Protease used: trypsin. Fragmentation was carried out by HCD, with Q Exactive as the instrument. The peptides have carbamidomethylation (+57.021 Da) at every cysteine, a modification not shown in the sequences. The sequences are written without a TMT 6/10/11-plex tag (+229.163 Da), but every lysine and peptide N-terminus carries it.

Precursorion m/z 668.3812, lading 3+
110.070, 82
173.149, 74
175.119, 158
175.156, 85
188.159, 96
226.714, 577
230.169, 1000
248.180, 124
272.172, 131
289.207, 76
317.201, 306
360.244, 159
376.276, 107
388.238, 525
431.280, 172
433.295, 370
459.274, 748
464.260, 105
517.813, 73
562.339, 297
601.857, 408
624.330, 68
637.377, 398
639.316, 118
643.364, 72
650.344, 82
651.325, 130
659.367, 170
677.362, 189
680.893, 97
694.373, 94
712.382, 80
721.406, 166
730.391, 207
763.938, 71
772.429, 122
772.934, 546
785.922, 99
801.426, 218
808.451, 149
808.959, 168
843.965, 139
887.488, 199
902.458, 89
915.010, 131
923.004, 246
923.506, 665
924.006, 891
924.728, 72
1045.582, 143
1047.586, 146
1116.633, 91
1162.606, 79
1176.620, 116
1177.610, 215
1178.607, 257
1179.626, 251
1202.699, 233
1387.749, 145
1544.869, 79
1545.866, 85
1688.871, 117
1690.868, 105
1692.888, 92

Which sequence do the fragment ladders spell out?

Precursor m/z = 668.3812, charge = 3+, neutral mass = 2002.122 Da.

y series, read from the C-terminus, beginning at water plus a proton (19.018):
y1 376.276: +357.258 = K(+229.16)
y2 433.295: +57.019 = G
y3 562.339: +129.044 = E
y4 677.362: +115.023 = D
y? 1202.699: +525.337 = unidentified residues
y? 1544.869: +342.170 = perhaps R + W (order unknown)
Delta mass, final y ion to intact peptide (MH+): 458.26 = perhaps Q + T, after taking off the terminal +229.16 (order unknown)

The b series goes from the N-terminus, and its starting value is a proton (1.007):
b1 317.201: +316.194 = S with the terminal +229.16
b2 388.238: +71.037 = A
b3 459.274: +71.036 = A
b5 643.364: +184.090 = perhaps P + S (order unknown)
b6 730.391: +87.027 = S
b7 801.426: +71.035 = A

From these steps alone: SAA[184.090]SA[525.337]DEGK.

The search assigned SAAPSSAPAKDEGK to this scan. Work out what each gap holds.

184.090: PS, 184.085 by calculation
525.337: PAK[TMT6plex], 525.348 by calculation
The whole peptide comes to 2002.130 Da, against 2002.122 measured.

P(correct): 0.99
Ion assignments:
376.276 → y1
433.295 → y2
562.339 → y3
677.362 → y4
517.813 → y5++
1202.699 → y7
601.857 → y7++
637.377 → y8++
680.893 → y9++
1544.869 → y11
772.934 → y11++
808.451 → y12++
843.965 → y13++
317.201 → b1
388.238 → b2
459.274 → b3
643.364 → b5
730.391 → b6
801.426 → b7
721.406 → b11++
785.922 → b12++
763.938 → y11-H2O++
712.382 → b6-H2O
289.207 → a1
360.244 → a2
431.280 → a3
230.169 → tag ion
808.959 → y12++ isotope
1545.866 → y11 isotope